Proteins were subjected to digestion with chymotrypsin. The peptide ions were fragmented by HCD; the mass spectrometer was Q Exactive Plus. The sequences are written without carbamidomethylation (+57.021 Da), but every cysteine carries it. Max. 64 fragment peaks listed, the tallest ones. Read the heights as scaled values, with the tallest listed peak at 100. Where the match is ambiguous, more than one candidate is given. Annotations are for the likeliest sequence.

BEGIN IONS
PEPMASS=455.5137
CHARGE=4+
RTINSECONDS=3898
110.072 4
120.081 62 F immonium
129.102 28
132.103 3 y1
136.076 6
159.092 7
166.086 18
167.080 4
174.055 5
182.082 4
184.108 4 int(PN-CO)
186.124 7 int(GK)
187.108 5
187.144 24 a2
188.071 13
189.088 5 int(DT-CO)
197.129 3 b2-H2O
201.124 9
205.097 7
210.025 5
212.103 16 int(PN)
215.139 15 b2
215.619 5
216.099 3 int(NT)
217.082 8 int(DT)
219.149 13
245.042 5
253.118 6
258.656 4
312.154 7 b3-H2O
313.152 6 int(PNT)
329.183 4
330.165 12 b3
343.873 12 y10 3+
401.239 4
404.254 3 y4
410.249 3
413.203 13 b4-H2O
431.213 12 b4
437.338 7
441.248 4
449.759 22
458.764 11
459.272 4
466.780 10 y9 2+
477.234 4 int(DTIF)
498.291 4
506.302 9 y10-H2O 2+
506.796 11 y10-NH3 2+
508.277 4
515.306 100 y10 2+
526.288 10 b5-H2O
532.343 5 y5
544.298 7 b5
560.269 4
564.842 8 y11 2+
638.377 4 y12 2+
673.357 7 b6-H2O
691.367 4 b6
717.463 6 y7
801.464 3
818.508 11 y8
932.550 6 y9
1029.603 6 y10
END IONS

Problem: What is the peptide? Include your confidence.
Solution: TLDTIFVPNTGKKSGKL
Match confidence: 0.99
Close rivals: none found

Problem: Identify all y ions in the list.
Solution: y1, y4, y5, y7, y8, y9, y10, y11 and y12.